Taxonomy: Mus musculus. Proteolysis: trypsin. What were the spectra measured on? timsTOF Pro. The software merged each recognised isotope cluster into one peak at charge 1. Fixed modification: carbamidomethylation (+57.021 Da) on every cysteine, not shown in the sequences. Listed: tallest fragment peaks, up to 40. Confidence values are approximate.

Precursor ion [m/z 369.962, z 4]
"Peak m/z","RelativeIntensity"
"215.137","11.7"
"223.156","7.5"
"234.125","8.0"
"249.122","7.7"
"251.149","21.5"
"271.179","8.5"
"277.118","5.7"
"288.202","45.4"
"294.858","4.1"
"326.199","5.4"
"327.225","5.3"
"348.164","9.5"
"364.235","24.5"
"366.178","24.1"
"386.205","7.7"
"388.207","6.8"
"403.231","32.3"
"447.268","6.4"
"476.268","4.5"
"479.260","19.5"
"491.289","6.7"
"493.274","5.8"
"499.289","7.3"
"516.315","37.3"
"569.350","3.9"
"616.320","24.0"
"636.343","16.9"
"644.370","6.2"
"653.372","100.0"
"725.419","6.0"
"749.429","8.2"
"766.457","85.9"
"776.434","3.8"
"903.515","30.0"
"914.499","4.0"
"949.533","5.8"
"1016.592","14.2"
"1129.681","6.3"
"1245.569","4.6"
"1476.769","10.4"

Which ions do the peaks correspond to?
y2+ +LR at 288.202, y3+ +D at 403.231, y4+ +L at 516.315, y5+ +H at 653.372, y6+ +L at 766.457, y7+ +H at 903.515, y8+ +L at 1016.592, y9+ +I at 1129.681, y2-NH3+ at 271.179, y3-NH3+ at 386.205, y4-NH3+ at 499.289, y5-NH3+ at 636.343, y6-NH3+ at 749.429, internal-LH-CO at 223.156, internal-FE-CO at 249.122, internal-LH at 251.149, internal-FE at 277.118, internal-ILH at 364.235, internal-HLD at 366.178, internal-HLH at 388.207, internal-LHLD at 479.260, internal-EILH at 493.274

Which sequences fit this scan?
  AFEILHLHLDLR - high, 99%

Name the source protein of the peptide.
Aminopeptidase B (Rnpep, Q8VCT3), residues 33 to 44.

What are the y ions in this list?
y2, y3, y4, y5, y6, y7, y8 and y9.

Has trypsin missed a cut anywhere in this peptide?
No.